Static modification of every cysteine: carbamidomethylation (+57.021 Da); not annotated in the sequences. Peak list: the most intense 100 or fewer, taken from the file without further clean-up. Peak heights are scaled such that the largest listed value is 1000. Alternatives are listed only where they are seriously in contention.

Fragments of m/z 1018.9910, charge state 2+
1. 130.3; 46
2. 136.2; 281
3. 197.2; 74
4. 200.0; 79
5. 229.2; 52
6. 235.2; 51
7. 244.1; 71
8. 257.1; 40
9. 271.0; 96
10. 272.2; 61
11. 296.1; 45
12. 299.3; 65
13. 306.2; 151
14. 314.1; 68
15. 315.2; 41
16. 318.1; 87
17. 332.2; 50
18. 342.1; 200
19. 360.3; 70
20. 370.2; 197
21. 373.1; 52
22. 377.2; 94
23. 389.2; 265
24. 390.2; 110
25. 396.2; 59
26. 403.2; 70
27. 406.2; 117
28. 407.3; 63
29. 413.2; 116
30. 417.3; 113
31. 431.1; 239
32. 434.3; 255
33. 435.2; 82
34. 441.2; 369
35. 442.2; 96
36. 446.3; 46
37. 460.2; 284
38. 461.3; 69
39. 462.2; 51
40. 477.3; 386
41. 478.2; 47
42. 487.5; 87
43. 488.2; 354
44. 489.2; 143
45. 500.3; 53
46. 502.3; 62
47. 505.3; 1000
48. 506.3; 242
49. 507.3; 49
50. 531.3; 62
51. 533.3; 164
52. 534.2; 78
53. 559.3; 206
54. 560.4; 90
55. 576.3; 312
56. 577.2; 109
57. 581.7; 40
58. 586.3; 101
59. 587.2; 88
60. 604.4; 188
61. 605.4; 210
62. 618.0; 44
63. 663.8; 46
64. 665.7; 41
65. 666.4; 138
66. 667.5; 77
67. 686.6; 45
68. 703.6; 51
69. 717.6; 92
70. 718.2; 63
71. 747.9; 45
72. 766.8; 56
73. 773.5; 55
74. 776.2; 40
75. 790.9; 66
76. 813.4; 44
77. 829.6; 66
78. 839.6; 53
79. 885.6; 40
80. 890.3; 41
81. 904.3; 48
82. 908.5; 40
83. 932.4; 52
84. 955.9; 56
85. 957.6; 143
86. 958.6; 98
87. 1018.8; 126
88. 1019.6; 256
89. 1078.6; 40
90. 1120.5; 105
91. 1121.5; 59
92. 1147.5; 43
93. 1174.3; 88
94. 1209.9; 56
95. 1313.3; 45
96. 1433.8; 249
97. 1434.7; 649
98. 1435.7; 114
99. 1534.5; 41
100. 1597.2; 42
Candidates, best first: {"AAYAGAVPTDYGAYGYTAVR": 0.99}
Chemical formula: C93H133N23O29
Calculated monoisotopic mass: 2035.9640 Da
Mass error: +1.7 ppm
Explained intensity: 37%
Cleavages seen: 10 of 19
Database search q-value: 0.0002
Species: Methylorubrum extorquens
Precursor neutral mass: 2035.967 Da
Marked peaks:
  505.3 b6
  477.3 a6
  576.3 a7
  136.2 imm Y
  434.3 b5
  1433.8 y13
  506.3 b6 M+1
  604.4 b7
  306.2 b3
  957.6 y9
  666.4 y6
  406.2 a5
  417.3 b5-NH3
  1120.5 y10
  586.3 b7-H2O
  958.6 y9 M+1
  377.2 b4
  717.6 y13++
  435.2 b5 M+1
  667.5 y6 M+1
  829.6 y7
  1121.5 y10 M+1
  446.3 y4

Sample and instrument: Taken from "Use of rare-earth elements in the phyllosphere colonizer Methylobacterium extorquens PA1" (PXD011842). The sample derives from Methylorubrum extorquens PA1. Experimental condition: strain: PA1; material: bacterial cells; setting: in planta (Arabidopsis thaliana phyllosphere). Digestion enzyme: trypsin. Instrument: Orbitrap Fusion (fragmentation by HCD). Low-resolution MS/MS; allow 0.5 m/z on fragment masses.